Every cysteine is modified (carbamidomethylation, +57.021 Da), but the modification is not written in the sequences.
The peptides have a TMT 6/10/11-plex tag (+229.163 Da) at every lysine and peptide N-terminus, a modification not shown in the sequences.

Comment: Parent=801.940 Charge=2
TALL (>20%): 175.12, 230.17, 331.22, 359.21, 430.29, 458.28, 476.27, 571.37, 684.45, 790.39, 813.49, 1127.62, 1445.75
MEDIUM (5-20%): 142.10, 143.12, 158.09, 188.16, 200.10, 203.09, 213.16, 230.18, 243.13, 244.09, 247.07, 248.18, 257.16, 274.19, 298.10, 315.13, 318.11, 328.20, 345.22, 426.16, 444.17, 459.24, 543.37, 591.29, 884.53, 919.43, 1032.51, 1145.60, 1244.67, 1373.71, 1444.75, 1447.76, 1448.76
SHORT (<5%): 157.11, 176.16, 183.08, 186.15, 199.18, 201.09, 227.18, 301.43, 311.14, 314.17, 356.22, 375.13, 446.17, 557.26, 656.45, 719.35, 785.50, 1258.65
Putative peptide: EVLLEAQDMAVR, probability 99%
Modified residues: only the fixed ones | Molecular formula: C66[13C]4H120N17[15N]O22S | Calculated monoisotopic mass: 1601.8650 Da | Backbone bonds with an ion: 11 of 11 | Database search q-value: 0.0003 | Neutral mass: 1601.865 Da | Residues the ladder does not order: none
Fragment ions:
  175.12 y1 +R
  274.19 y2 +V
  345.22 y3 +A
  476.27 y4 +M
  591.29 y5 +D
  719.35 y6 +Q
  790.39 y7 +A
  919.43 y8 +E
  1032.51 y9 +L
  1145.60 y10 +L
  1244.67 y11 +V
  359.21 b1 +E
  458.28 b2 +V
  571.37 b3 +L
  684.45 b4 +L
  813.49 b5 +E
  884.53 b6 +A
  1127.62 b8 +QD
  1258.65 b9 +M
  157.11 y1-H2O
  158.09 y1-NH3
  257.16 y2-NH3
  328.20 y3-NH3
  459.24 y4-NH3
  331.22 a1
  430.29 a2
  543.37 a3
  656.45 a4
  785.50 a5
  183.08 int EA-H2O
  199.18 int LL-CO
  200.10 int AQ
  201.09 int EA
  203.09 int MA
  213.16 int VL
  227.18 int LL
  243.13 int LE
  244.09 int QD
  247.07 int DM
  314.17 int LEA
  315.13 int AQD
  318.11 int DMA
  356.22 int LLE
  375.13 int QDM
  444.17 int EAQD
  446.17 int AQDM
  230.17 intact tag

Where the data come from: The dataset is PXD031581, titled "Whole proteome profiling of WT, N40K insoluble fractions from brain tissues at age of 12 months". Source organism: Mus musculus. Digest: trypsin. Spectra from Q Exactive HF, fragmentation method HCD.